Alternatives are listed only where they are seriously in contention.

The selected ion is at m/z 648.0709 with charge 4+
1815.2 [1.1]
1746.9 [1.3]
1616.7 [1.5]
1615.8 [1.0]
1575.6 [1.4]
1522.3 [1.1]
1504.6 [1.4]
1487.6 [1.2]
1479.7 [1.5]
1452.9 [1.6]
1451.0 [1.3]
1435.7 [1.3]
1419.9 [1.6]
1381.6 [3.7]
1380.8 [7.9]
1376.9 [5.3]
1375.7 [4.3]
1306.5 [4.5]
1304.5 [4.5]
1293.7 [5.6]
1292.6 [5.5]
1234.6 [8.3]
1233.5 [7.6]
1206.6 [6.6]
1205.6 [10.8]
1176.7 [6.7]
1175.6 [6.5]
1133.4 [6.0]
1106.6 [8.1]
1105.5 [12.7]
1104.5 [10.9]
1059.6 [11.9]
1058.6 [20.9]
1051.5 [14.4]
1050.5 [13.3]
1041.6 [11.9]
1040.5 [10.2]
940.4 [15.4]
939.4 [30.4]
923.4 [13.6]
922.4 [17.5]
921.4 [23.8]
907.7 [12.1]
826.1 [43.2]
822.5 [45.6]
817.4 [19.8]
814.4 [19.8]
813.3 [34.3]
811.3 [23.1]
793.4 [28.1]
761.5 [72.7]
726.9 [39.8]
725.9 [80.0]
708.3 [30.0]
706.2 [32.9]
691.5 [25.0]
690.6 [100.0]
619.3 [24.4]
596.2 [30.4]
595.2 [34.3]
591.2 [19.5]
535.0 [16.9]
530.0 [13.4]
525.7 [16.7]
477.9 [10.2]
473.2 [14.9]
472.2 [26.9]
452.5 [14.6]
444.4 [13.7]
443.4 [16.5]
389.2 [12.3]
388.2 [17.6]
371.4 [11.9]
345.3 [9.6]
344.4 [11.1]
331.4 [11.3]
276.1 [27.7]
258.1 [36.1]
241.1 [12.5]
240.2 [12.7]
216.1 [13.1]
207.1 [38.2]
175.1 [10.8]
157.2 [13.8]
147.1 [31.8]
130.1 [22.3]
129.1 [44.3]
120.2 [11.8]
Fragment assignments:
- 120.2: Imm-F
- 129.1: y1-H2O
- 147.1: y1
- 258.1: y2-H2O
- 276.1: y2
- 389.2: y3
- 472.2: b4-H2O
- 530.0: y9^2+
- 535.0: b9^2+
- 619.3: b5-H2O
- 690.6: y12^2+
- 706.2: b6-H2O
- 725.9: y13^2+
- 761.5: y14^2+
- 793.4: b7-H2O
- 811.3: b7
- 817.4: y15-NH3^2+ or y15-H2O^2+
- 826.1: y15^2+
- 921.4: b8-H2O
- 939.4: b8
- 940.4: b8 13C
- 1040.5: y9-H2O
- 1041.6: y19-H2O^2+ or y9-NH3
- 1050.5: y19^2+ or b9-H2O
- 1051.5: b9-NH3
- 1058.6: y9
- 1059.6: y9 13C
- 1205.6: y10
- 1206.6: y10 13C
- 1292.6: y11
- 1293.7: y11 13C
Putative IDs:
* EGFRFSSQEAASSFGDDRLLIEK: 99%
Chemical formula: C113H173N31O39
Calculated mass: 2588.2507 Da
Mass error: +1.5 ppm
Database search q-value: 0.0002
Protein's organism: Xenopus laevis
Stretches of unproven order: E1-S7, G15-L20

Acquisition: The origin of the sample is Xenopus laevis. Conditions of this sample: material: egg extract; extract: biotinylated H3.3 N-terminal tail peptide pull-down, streptavidin beads. Protease for the digest: trypsin. These are HCD spectra acquired on Orbitrap Fusion. Fragments were measured at unit resolution, so match them within 0.5 m/z.